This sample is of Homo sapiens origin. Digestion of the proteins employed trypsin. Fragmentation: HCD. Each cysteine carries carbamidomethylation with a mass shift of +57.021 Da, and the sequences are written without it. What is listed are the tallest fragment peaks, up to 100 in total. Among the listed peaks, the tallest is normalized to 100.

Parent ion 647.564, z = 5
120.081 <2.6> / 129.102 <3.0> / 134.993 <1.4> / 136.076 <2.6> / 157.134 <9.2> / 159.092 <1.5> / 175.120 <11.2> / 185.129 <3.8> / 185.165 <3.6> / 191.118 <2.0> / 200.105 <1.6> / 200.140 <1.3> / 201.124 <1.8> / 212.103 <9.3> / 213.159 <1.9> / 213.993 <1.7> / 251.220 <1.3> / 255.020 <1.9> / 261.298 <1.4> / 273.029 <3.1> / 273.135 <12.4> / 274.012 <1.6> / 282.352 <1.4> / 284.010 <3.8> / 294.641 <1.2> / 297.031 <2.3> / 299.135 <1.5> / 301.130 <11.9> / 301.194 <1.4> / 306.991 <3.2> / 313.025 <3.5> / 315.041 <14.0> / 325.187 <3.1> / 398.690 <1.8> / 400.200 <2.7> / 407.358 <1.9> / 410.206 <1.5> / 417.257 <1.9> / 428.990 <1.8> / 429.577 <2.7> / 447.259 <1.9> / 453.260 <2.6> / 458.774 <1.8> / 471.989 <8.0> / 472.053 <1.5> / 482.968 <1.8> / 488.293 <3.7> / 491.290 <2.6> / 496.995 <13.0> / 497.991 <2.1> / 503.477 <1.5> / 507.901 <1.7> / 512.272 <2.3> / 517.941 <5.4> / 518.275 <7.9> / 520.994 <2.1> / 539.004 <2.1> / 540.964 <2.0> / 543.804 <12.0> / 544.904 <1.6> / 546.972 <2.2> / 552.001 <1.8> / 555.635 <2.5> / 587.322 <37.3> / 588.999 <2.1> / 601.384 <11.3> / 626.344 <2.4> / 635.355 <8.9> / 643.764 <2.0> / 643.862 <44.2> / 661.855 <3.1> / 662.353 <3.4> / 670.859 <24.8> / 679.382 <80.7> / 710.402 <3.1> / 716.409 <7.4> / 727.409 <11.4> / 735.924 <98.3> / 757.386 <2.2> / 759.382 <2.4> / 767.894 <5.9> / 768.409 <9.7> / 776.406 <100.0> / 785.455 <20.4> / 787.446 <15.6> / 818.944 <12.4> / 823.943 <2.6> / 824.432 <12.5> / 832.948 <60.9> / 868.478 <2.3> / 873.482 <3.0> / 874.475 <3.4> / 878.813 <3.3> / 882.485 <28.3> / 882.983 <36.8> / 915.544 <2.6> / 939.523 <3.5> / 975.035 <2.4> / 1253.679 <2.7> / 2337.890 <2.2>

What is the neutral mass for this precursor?
First m/z − 1.00728, then × 5: 3232.784 Da.

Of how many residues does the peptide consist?
Residue count: 29.

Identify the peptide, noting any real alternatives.
NWVKELQRQASPNIVIALSGNKADLANKR (confident, 99%)

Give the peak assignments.
175.120 → y1 +R
417.257 → y3 +NK
488.293 → y4 +A
601.384 → y5 +L
301.194 → y5^2+
716.409 → y6 +D
787.446 → y7 +A
915.544 → y8 +K
543.804 → y10^2+ +GN
587.322 → y11^2+ +S
643.862 → y12^2+ +L
429.577 → y12^3+
679.382 → y13^2+ +A
453.260 → y13^3+
735.924 → y14^2+ +I
785.455 → y15^2+ +V
727.409 → y21^3+
301.130 → b2 +NW
400.200 → b3 +V
1253.679 → b10
670.859 → b11^2+ +S
776.406 → b13^2+ +PN
517.941 → b13^3+
832.948 → b14^2+ +I
555.635 → b14^3+
882.485 → b15^2+ +V
635.355 → y12-NH3^2+
661.855 → b11-H2O^2+
662.353 → b11-NH3^2+
767.894 → b13-NH3^2+
823.943 → b14-H2O^2+
824.432 → b14-NH3^2+
873.482 → b15-H2O^2+
273.135 → a2
157.134 → internal IA-CO
185.129 → internal IA
185.165 → internal IV-CO
200.105 → internal QA
200.140 → internal KA
201.124 → internal LS
212.103 → internal PN
213.159 → internal IV
299.135 → internal SPN
325.187 → internal PNI
159.092 → imm. W
518.275 → b13^3+ isotope
882.983 → b15^2+ isotope

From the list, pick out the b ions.
b2, b3, b10, b11, b13, b14 and b15.

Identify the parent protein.
Ras-related protein Rab-5A (RAB5A, P20339), residues 113 to 141.